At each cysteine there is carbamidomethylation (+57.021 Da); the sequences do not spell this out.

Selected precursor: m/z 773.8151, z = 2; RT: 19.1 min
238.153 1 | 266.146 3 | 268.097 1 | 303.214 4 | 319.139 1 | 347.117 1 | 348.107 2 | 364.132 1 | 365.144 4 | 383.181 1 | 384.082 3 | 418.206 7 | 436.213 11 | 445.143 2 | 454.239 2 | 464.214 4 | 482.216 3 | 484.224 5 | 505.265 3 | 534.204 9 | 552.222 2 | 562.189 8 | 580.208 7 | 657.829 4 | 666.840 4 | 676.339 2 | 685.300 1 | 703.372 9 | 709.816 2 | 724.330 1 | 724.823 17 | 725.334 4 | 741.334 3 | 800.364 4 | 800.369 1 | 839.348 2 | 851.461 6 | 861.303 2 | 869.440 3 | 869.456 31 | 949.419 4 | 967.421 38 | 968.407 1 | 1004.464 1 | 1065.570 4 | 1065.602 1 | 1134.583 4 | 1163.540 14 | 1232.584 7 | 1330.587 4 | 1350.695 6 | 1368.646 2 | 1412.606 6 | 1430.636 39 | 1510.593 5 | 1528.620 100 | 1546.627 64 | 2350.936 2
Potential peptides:
1) ESS[+79.9663]PVPS[+79.9663]PTSDRK, 0.70
2) ES[+79.9663]SPVPS[+79.9663]PTSDRK, 0.25
Same sequence; the site is what is uncertain.
From protein: Spectrin beta chain (Sptbn1, A6JQC5) | Residues: 2162-2174 | Precursor neutral mass: 1545.616 Da
Ion assignments (first sequence):
967.421,y8
724.823,parent-H3PO4++
1163.540,y10
703.372,y6
562.189,b5-H2O
1232.584,y11-H3PO4
580.208,b5
484.224,y8++
949.419,y8-H2O
303.214,y2
1065.570,y10-H3PO4
384.082,b3
482.216,b5-H3PO4
869.440,y8-H3PO4
505.265,y4

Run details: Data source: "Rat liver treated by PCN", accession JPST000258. This sample is of Rattus rattus origin. Digestion enzyme: trypsin. Instrument = TripleTOF 5600.